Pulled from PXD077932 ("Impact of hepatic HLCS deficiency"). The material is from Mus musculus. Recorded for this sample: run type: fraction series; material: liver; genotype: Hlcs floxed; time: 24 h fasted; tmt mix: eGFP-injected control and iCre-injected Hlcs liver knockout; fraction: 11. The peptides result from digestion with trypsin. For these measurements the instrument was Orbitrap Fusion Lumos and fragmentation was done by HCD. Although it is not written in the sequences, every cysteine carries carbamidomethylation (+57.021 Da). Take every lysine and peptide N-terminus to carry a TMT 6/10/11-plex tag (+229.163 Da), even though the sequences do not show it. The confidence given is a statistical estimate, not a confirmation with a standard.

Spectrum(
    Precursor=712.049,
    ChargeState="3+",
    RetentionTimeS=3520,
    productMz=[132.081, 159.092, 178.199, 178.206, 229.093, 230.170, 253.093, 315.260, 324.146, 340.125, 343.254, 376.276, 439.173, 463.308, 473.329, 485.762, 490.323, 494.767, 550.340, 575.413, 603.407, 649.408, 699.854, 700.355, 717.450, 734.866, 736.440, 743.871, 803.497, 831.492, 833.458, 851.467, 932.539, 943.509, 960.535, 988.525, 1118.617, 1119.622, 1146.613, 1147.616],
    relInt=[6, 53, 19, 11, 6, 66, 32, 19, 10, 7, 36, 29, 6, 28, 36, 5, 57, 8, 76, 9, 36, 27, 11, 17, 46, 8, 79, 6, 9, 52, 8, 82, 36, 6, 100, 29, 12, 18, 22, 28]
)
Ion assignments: 960.535 (b6); 851.467 (y6); 736.440 (y5); 550.340 (y3); 230.170 (tag ion); 490.323 (b2); 159.092 (W immonium); 831.492 (b5); 717.450 (b4); 932.539 (a6); 343.254 (b1); 603.407 (b3); 253.093 (internal HD); 376.276 (y1); 988.525 (y7); 463.308 (y2); 1147.616 (b7 iso1); 649.408 (y4); 1146.613 (b7); 315.260 (a1); 700.355 (b9^2 iso1); 1118.617 (a7); 699.854 (b9^2); 324.146 (internal WH); 803.497 (a5); 575.413 (a3); 833.458 (y6-18); 494.767 (y7^2); 340.125 (internal HDS); 943.509 (b6-17); 229.093 (internal NN); 439.173 (internal WHD); 485.762 (y7-18^2)
Best candidate: IFINNEWHDSVSSK
Match probability: 99%
PTMs: only the fixed ones; Intensity explained: 91%; Bond coverage: 13 of 13; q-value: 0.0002; Protein match: Aldehyde dehydrogenase, cytosolic 1 (Aldh1a7, O35945); Taxon: Mus musculus; Neutral mass: 2133.125 Da; Order not fixed by the main ion series: none